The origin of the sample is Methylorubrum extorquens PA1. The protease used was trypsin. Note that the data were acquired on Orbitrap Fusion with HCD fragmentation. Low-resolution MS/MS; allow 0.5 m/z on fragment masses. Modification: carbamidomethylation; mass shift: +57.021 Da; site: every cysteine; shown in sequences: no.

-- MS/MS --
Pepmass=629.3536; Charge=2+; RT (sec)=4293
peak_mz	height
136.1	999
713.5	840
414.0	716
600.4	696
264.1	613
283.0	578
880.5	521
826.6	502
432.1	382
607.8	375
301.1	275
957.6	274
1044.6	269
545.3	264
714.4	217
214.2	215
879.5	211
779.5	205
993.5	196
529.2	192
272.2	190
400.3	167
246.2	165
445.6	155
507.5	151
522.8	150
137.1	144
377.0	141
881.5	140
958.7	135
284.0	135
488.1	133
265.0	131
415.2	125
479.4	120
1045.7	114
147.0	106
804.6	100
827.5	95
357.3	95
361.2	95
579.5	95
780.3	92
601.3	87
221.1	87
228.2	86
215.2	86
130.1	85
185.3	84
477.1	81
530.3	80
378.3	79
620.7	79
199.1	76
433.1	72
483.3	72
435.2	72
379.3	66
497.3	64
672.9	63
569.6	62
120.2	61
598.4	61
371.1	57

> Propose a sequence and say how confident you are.
[Carbamyl]-GLSMLIAEKPR
Assignment confidence: 85%
Other candidates: none

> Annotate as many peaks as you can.
y6 713.5, y7 2+ 414.0, y5 600.4, y7 826.6, b4 432.1, b3 or y5 2+ 301.1, y8 957.6, y9 1044.6, b5 545.3, y6 M+1 714.4, b2 214.2, y4 529.2, y2 272.2, y3 400.3, y9 2+ 522.8, y8 M+1 958.7, y8 2+ 479.4, y9 M+1 1045.7, y7 M+1 827.5, y6 2+ 357.3, y10 2+ 579.5, y5 M+1 601.3, y4 M+1 530.3, b4 M+1 433.1